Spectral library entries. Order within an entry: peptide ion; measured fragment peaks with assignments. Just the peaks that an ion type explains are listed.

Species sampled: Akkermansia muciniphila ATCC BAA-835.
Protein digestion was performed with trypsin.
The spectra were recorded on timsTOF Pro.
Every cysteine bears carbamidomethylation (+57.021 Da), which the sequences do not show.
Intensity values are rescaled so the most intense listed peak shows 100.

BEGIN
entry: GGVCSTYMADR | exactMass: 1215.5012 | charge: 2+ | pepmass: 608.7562
248.070[3] = internal-CS
265.120[1] = internal-TY
273.121[2] = y2-NH3
290.145[5] = y2
317.127[2] = internal-GVC
331.108[1] = internal-CST-H2O
346.153[8] = a4
349.119[4] = internal-CST
361.183[13] = y3
374.149[7] = b4
433.186[4] = a5
443.169[1] = b5-H2O
461.178[4] = b5
475.193[2] = y4-NH3
492.221[32] = y4
512.181[2] = internal-CSTY
543.220[5] = y9-NH3++
551.734[5] = y9++
562.227[2] = b6
580.249[2] = y10++
599.753[5] = parent-H2O++
600.251[7] = parent-H2O++ isotope
655.284[55] = y5
697.296[1] = a7
707.277[3] = b7-H2O
725.288[2] = b7
738.320[3] = y6-H2O
756.330[58] = y6
825.349[5] = y7-H2O
843.364[93] = y7
856.333[1] = b8
985.382[12] = y8-H2O
1003.393[100] = y8
1216.508[18] = parent
END
Assignment confidence: 99%

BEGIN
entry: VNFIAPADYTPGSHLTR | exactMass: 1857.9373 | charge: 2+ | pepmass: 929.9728
361.185[11] = b3
446.239[7] = internal-NFIA
446.275[1] = a4
474.271[7] = b4
517.312[1] = a5
528.279[1] = b5-NH3
545.307[16] = b5
670.366[1] = y6
767.413[8] = y7
868.464[2] = y8
1031.525[2] = y9
1314.638[12] = y12
1385.672[10] = y13
1645.824[3] = y15
1858.940[100] = parent
END
Assignment confidence: 99%